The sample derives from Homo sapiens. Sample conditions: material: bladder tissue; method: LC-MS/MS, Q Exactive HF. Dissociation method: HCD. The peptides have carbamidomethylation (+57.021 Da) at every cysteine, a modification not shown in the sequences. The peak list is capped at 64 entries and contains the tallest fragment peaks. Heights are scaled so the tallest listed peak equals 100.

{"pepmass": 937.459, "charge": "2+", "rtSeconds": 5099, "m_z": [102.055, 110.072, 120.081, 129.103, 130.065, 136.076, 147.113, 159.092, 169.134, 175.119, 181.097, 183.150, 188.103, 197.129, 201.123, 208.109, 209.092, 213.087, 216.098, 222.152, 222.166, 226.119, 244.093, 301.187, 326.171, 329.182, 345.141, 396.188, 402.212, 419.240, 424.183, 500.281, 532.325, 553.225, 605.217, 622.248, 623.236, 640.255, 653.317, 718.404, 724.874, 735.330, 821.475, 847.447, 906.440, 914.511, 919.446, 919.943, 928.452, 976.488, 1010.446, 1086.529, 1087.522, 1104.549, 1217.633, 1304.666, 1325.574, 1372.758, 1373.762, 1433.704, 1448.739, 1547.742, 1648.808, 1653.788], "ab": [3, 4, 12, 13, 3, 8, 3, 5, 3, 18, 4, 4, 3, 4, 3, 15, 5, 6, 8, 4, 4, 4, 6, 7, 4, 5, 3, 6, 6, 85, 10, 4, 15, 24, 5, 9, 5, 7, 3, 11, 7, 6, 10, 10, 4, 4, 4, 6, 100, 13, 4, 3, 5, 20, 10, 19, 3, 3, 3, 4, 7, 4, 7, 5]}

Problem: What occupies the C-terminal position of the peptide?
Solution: Arginine [R].

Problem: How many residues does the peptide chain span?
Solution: Its length is 15 residues.

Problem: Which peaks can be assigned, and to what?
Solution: precursor-H2O++ (928.45), y3 (419.24), b5-NH3 (553.23), y8 (1104.55), y10 (1304.67), y1 (175.12), y4 (532.33), b2-H2O (208.11), y7 (976.49), imm F (120.08), y5 (718.40), b4-NH3 (424.18), y9 (1217.63), y6 (847.45), int TN (216.10), b6-NH3 (640.26), y13 (1648.81), int NE (244.09), y3-NH3 (402.21), imm W (159.09), b2-NH3 (209.09), y8-NH3 (1087.52), int SLQ (329.18), b2 (226.12), b9-NH3 (1010.45), y11 (1433.70), y12 (1547.74), int SL (201.12), int TNE (345.14), int TN-CO (188.10), y8-H2O (1086.53), imm E (102.06), b11-NH3 (1325.57)

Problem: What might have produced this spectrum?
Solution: QPTNESLQEEWIPFR (confident)

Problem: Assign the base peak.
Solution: That's precursor-H2O++ at m/z 928.452, in other words the whole peptide after loss of water.